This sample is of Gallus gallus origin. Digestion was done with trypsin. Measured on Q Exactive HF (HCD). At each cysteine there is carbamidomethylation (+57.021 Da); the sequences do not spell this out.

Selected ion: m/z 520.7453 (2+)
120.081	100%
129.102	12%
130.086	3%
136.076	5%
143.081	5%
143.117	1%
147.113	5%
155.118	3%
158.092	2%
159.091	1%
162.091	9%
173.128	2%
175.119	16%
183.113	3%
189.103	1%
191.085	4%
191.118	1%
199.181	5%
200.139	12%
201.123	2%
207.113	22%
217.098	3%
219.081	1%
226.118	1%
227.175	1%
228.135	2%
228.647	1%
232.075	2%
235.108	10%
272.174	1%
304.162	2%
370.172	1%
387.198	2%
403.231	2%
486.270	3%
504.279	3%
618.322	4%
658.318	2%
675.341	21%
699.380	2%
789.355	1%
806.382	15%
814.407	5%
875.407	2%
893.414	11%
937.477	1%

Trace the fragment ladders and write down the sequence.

The precursor, m/z 520.7453 with charge state 2+, has neutral mass 1039.476 Da.

For the y series, read from the C-terminus and start from water plus a proton (19.018):
y1 175.119: +156.101 = R
y2 304.162: +129.043 = E
y3 403.231: +99.069 = V
y4 504.279: +101.048 = T
y5 618.322: +114.043 = N
y6 675.341: +57.019 = G
y7 806.382: +131.041 = M
y8 893.414: +87.032 = S
From the last y ion to the whole peptide (MH+): 147.07 = F

The matched sequence, FSMGNTVER, has a theoretical mass of 1039.476 Da.

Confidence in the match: high
Interpreted peaks:
175.119 → y1
304.162 → y2
403.231 → y3
504.279 → y4
618.322 → y5
675.341 → y6
806.382 → y7
893.414 → y8
235.108 → b2
158.092 → y1-NH3
486.270 → y4-H2O
658.318 → y6-NH3
789.355 → y7-NH3
875.407 → y8-H2O
217.098 → b2-H2O
207.113 → a2
173.128 → internal TV-CO
183.113 → internal TV-H2O
191.085 → internal SM-CO
201.123 → internal TV
219.081 → internal SM
120.081 → immonium F